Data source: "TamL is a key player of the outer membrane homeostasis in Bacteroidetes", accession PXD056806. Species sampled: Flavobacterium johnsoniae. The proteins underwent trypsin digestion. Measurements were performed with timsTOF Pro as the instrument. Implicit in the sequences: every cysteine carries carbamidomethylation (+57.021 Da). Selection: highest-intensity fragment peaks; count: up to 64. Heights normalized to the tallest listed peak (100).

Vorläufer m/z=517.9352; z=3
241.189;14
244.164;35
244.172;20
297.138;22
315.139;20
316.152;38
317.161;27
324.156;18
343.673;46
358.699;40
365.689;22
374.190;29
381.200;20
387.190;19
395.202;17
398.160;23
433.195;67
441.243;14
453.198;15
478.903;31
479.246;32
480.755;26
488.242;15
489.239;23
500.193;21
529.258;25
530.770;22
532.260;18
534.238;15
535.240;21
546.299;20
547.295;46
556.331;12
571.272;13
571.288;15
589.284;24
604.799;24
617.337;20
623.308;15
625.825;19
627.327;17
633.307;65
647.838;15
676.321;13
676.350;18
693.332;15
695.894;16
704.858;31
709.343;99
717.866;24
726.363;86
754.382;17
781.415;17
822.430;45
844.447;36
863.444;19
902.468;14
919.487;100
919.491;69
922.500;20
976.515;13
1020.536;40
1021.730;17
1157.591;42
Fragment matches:
| m/z | ion |
|---|---|
| 244.16 | y2 |
| 317.16 | b6(2+) |
| 365.69 | b7(2+) |
| 395.20 | b4 |
| 433.20 | TGHH internal |
| 441.24 | y4-18 |
| 529.26 | y5-17 |
| 532.26 | b5 |
| 633.31 | b6 |
| 647.84 | y11(2+) |
| 676.35 | y12(2+) |
| 709.34 | y6 |
| 717.87 | y13-18(2+) |
| 822.43 | y7 |
| 902.47 | y8-17 |
| 919.49 | y8 |
| 1020.54 | y9 |
| 1157.59 | y10 |
Ranked matches:
- VTGHHTPLYSTNPK - 99%
Modifications: none | Calculated monoisotopic mass: 1550.7841 Da | Precursor mass error: -0.2 ppm | Share of listed intensity explained: 38% | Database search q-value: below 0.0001 | From protein: chitinase (SAMN05444388_102313, A0A1M5IZ07) | Observed mass: 1550.784 Da